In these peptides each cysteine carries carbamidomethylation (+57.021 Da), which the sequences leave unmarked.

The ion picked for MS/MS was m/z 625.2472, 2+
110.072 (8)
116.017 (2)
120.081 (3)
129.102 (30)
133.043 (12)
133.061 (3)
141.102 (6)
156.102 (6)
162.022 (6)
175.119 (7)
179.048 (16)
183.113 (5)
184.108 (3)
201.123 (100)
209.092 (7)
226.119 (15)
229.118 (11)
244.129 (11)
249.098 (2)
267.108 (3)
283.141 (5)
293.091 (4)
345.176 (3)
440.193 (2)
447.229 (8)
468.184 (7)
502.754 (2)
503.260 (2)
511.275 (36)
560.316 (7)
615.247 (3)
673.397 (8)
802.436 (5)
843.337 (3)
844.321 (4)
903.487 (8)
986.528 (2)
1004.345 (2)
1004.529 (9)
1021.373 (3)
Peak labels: 179.05 [y1], 293.09 [y2], 1021.37 [y8], 229.12 [b2], 1004.35 [y8-NH3], 201.12 [a2], 468.18 [int(SNEH)], 110.07 [imm H], 120.08 [imm F], 133.04 [imm C(cam)]
Matches:
1) DISNEHFNNC: probable
Modified residues: only the fixed ones
Elemental formula: C50H72N16O20S
Precursor error: -2.5 ppm
Intensity explained: 44%
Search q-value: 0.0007
Probable second peptide in the scan: DKTTELISANR, charge 2, m/z 624.33; its peaks: 175.12 [y1], 244.13 [b2], 345.18 [b3], 447.23 [y4], 560.32 [y5], 673.40 [y6], 802.44 [y7], 903.49 [y8]

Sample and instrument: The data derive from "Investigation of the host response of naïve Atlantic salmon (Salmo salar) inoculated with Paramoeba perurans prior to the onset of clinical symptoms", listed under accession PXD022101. The sample derives from Salmo salar. Naive Atlantic salmon were challenged with the amoeba Paramoeba perurans, the cause of amoebic gill disease, and gill and serum were sampled from unchallenged controls and at 2, 3, 4, 7, 9, 11 and 14 days post-inoculation (four fish per timepoint). Label-free proteomics compared each timepoint with naive controls to characterise the early host immune response. This deposit holds serum runs only. Experimental condition: material: blood serum. Enzyme used for proteolysis: trypsin. The measurements used Q Exactive as the mass spectrometer and HCD for fragmentation.